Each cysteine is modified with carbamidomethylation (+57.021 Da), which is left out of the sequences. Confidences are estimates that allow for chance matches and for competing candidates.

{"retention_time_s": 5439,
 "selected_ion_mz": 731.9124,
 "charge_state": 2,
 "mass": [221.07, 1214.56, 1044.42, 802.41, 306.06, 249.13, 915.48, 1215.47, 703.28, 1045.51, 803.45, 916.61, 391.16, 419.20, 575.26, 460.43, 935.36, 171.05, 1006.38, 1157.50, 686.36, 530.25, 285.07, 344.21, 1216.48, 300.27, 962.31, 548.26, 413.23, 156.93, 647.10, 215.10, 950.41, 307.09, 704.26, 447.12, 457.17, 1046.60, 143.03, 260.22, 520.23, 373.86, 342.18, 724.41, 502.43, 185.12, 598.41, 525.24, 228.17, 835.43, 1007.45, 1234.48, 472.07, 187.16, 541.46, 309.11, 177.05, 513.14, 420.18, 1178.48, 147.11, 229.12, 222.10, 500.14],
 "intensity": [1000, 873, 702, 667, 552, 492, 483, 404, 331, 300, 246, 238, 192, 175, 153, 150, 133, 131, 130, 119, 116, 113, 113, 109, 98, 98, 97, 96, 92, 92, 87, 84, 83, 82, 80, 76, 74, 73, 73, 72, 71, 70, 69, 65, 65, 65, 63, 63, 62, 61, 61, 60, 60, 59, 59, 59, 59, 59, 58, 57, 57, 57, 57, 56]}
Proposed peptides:
1. TFGLEIVQDTVLK | 99%
PTMs: none
Elemental formula: C67H111N15O21
Calculated monoisotopic mass: 1461.8079 Da
Explained intensity: 73%
Backbone bonds with an ion: 10 of 12
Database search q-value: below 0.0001
Protein match: Thioredoxin reductase (trxB, D6GPI8)
Organism: Filifactor alocis
Observed mass: 1461.810 Da
Annotated peaks: a2+ at 221.07, y11+ at 1214.56, y9+ at 1044.42, y7+ at 802.41, b3+ at 306.06, b2+ at 249.13, y8+ at 915.48, y11+ 13C at 1215.47, y6+ at 703.28, y9+ 13C at 1045.51, y7+ 13C at 803.45, y8+ 13C at 916.61, a4+ at 391.16, b4+ at 419.20, y5+ at 575.26, y4+ at 460.43, y10+ at 1157.50, y6-NH3+ at 686.36, b5-H2O+ at 530.25, b5+ at 548.26, y6+ 13C at 704.26, y2+ at 260.22, a5+ at 520.23, y3-NH3+ at 342.18, b4+ 13C at 420.18, y1+ at 147.11

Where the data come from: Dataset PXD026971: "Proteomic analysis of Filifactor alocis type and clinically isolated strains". Sampled organism(s): Filifactor alocis. Sample conditions: material: cells; medium: fastidious anaerobe agar; time: 3 days; extract: tryptic digest (PreOmics iST). The enzyme used for digestion was trypsin. Measured on Orbitrap Fusion (HCD). Low-resolution MS/MS; allow 0.5 m/z on fragment masses.